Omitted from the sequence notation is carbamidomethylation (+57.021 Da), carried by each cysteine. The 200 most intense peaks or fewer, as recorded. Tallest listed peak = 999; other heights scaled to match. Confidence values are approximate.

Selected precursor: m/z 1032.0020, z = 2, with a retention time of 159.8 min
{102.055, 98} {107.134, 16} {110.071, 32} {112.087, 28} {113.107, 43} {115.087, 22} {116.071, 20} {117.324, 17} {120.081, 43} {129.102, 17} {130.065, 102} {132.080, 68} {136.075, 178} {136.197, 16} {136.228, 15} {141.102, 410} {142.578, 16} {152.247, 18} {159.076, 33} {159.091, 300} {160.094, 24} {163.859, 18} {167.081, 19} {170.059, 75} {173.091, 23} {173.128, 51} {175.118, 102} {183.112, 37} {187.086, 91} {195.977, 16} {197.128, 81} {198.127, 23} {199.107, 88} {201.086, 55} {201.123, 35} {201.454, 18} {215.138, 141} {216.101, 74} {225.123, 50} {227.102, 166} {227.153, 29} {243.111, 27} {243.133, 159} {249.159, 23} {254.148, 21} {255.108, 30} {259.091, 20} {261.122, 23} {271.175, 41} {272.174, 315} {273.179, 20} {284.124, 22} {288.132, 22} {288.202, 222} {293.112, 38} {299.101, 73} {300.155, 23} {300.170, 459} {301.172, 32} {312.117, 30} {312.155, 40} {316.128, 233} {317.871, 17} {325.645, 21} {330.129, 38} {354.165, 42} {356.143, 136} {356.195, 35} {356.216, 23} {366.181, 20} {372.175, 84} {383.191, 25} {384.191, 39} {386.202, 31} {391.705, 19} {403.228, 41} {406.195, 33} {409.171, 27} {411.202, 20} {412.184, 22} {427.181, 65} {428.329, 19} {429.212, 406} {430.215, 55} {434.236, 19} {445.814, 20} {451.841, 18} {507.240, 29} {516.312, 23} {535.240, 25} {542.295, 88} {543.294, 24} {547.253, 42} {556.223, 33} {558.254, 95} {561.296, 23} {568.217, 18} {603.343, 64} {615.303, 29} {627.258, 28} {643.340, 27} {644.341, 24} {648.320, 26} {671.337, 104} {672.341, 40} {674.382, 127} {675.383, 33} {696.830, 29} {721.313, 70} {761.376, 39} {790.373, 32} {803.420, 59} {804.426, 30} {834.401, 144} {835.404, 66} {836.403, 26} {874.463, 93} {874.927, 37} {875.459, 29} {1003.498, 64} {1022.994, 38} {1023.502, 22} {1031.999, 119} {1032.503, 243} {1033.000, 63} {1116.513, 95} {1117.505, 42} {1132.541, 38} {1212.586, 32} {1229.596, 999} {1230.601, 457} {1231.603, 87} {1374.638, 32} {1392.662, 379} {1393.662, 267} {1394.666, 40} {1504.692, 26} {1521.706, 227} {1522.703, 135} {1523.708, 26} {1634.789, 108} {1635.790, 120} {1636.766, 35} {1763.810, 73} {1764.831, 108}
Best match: IWELEYPEEAEASLDRL, probability 98%
Chemical formula: C93H139N21O32 | Theoretical neutral mass: 2061.9895 Da | Mass error: -0.0 ppm | Cleavages seen: 14 of 16 | Protein match: BMA-UNC-87, isoform b (Bma-unc-87, A0A5S6PJF5) | Location: 360-376
Assignments: 288.202 -> y2 +RL, 403.228 -> y3 +D, 516.312 -> y4 +L, 603.343 -> y5 +S, 674.382 -> y6 +A, 803.420 -> y7 +E, 874.463 -> y8 +A, 1003.498 -> y9 +E, 1132.541 -> y10 +E, 1229.596 -> y11 +P, 615.303 -> y11^2, 1392.662 -> y12 +Y, 696.830 -> y12^2, 1521.706 -> y13 +E, 1634.789 -> y14 +L, 1763.810 -> y15 +E, 300.170 -> b2 +IW, 429.212 -> b3 +E, 542.295 -> b4 +L, 671.337 -> b5 +E, 834.401 -> b6 +Y, 271.175 -> y2-NH3, 386.202 -> y3-NH3, 1374.638 -> y12-H2O, 1504.692 -> y13-NH3, 411.202 -> b3-H2O, 272.174 -> a2, 643.340 -> a5, 1022.994 -> prec-H2O^2, 1031.999 -> prec^2, 159.076 -> AS internal, 173.091 -> EA-CO internal, 173.128 -> SL-CO internal, 183.112 -> SL-H2O internal, 199.107 -> PE-CO internal, 201.086 -> EA internal, 201.123 -> SL internal, 215.138 -> EL-CO internal, 225.123 -> EL-H2O internal, 227.102 -> PE internal, 243.133 -> EL internal, 259.091 -> EE internal, 261.122 -> YP internal, 288.132 -> WE-CO internal, 293.112 -> EY internal, 312.117 -> EEA-H2O internal, 316.128 -> WE internal, 330.129 -> EEA internal, 354.165 -> ELE-H2O internal, 356.143 -> PEE internal, 372.175 -> ELE internal, 406.195 -> LEY internal, 427.181 -> PEEA internal, 535.240 -> ELEY internal, 556.223 -> PEEAE internal, 558.254 -> WELE internal, 627.258 -> PEEAEA internal, 102.055 -> immonium E, 112.087 -> immonium R-NH3, 136.075 -> immonium Y, 159.091 -> immonium W, 160.094 -> immonium W+i, 273.179 -> a2+i, 301.172 -> b2+i, 430.215 -> b3+i, 543.294 -> b4+i, 672.341 -> b5+i, 675.383 -> y6+i, 804.426 -> y7+i, 835.404 -> b6+i, 836.403 -> b6+2i, 875.459 -> y8+i, 1023.502 -> prec-H2O^2+i, 1032.503 -> prec^2+i, 1033.000 -> prec^2+2i, 1230.601 -> y11+i, 1231.603 -> y11+2i, 1393.662 -> y12+i, 1394.666 -> y12+2i, 1522.703 -> y13+i, 1523.708 -> y13+2i, 1635.790 -> y14+i

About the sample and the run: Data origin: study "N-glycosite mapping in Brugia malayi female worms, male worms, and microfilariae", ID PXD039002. Sample origin: Brugia malayi. Experimental condition: material: whole worms; time: adult male; treatment: PNGase F deglycosylation in 18O water; extract: total tryptic peptides (no enrichment). Protein cleavage by trypsin. Instrument = Q Exactive.